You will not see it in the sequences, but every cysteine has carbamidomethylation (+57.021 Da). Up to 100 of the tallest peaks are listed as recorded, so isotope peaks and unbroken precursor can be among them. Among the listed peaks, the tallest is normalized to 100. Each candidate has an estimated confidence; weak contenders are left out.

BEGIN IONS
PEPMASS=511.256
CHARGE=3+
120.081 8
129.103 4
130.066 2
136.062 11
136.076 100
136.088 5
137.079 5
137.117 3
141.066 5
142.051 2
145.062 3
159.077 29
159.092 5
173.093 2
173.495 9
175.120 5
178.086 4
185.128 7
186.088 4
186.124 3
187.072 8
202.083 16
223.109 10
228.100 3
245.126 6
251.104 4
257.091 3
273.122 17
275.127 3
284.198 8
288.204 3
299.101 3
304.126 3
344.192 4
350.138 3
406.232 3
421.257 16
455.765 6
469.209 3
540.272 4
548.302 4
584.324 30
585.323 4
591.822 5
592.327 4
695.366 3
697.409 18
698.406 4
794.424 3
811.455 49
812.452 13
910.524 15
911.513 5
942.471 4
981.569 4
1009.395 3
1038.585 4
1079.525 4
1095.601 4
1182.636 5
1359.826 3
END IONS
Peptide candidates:
1. DAYSGGAVNLYHVR[+10.0083] (confidence 0.99)
Calculated mass: 1530.7455 Da | Matched intensity: 77% | Protein's organism: Homo sapiens | Neutral mass: 1530.746 Da
Assignments:
Imm-Y: 136.08
Imm-Y isotope: 137.08
int. SG: 145.06
a2: 159.08
y1: 185.13
int. GGA: 186.09
b2: 187.07
int. SGG: 202.08
int. YS-CO: 223.11
int. YS: 251.10
int. SGGA: 273.12
y2: 284.20
b3: 350.14
y6++: 406.23
y3: 421.26
y7++: 455.77
y10++: 548.30
y4: 584.32
y4 isotope: 585.32
y11++: 591.82
y11++ isotope: 592.33
y5: 697.41
y5 isotope: 698.41
y6-NH3: 794.42
y6: 811.46
y6 isotope: 812.45
y7: 910.52
y7 isotope: 911.51
y8: 981.57
y9: 1038.59
y10: 1095.60
y11: 1182.64

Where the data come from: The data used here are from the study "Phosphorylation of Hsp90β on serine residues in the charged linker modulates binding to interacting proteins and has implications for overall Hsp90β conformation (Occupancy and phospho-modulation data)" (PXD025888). The sample derives from Homo sapiens. These spectra were measured on Orbitrap Fusion.